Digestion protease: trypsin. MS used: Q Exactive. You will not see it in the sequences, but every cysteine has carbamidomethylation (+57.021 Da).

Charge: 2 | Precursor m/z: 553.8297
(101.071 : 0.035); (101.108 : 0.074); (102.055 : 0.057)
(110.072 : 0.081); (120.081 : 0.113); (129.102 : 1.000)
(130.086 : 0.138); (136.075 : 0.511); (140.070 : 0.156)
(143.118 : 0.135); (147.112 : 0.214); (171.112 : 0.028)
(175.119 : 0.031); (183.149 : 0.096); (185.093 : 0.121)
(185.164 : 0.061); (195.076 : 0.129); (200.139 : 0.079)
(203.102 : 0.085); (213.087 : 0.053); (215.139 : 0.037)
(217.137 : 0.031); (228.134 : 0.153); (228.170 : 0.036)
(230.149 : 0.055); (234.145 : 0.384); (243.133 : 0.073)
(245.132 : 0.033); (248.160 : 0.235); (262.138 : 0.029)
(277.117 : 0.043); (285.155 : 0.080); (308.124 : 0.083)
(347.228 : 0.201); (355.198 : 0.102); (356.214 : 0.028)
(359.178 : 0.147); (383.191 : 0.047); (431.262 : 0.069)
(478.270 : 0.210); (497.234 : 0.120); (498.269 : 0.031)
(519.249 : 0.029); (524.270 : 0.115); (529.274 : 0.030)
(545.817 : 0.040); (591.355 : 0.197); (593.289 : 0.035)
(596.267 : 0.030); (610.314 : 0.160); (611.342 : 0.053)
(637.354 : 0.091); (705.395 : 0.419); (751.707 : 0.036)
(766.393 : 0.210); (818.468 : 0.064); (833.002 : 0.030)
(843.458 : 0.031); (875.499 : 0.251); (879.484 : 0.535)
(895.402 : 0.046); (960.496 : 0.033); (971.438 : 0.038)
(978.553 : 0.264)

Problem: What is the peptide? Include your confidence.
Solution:
1. KVIELFETK (fairly confident)

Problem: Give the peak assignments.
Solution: a1 (101.108), immonium E (102.055), immonium F (120.081), y1-H2O (129.102), y1-NH3 (130.086), y1 (147.112), b2 (228.170), y2-H2O (230.149), y2 (248.160), internal IEL (356.214), y4 (524.270), y5 (637.354), y6 (766.393), y7 (879.484), y8 (978.553)

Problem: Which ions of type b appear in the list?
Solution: b2.

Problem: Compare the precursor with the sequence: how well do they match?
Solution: A theoretical m/z of 553.8264 puts the error at +5.9 ppm.

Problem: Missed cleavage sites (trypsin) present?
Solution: Yes: after K1 (1 in all).